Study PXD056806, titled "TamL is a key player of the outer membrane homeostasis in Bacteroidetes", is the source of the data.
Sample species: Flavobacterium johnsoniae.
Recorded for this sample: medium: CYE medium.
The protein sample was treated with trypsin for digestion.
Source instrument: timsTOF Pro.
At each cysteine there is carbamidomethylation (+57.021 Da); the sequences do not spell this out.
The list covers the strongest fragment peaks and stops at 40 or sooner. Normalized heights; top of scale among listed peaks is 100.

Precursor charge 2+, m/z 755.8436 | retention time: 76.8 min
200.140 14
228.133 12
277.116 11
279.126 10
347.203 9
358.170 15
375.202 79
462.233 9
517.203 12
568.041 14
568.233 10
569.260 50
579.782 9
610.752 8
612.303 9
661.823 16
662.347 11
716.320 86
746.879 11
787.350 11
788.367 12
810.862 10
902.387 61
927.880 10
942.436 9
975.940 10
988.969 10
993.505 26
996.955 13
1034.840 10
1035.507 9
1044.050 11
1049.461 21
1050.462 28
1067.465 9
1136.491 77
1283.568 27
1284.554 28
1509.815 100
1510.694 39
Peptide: NLFSFDAFYSGDK
P(correct): 0.99
Could also be: n/a
Precursor mass error: -3.3 ppm | Matched intensity: 52% | Cleavages seen: 7 of 12 | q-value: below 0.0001 | Measured neutral mass: 1509.673 Da | Residues the ladder does not order: N1-L2, Y9-K13
Marked peaks:
- y5, 569.260
- y6, 716.320
- y7, 787.350
- y8, 902.387
- y9, 1049.461
- y10, 1136.491
- y11, 1283.568
- b2, 228.133
- b3, 375.202
- b4, 462.233
- b8, 942.436
- b3-NH3, 358.170
- a2, 200.140
- a3, 347.203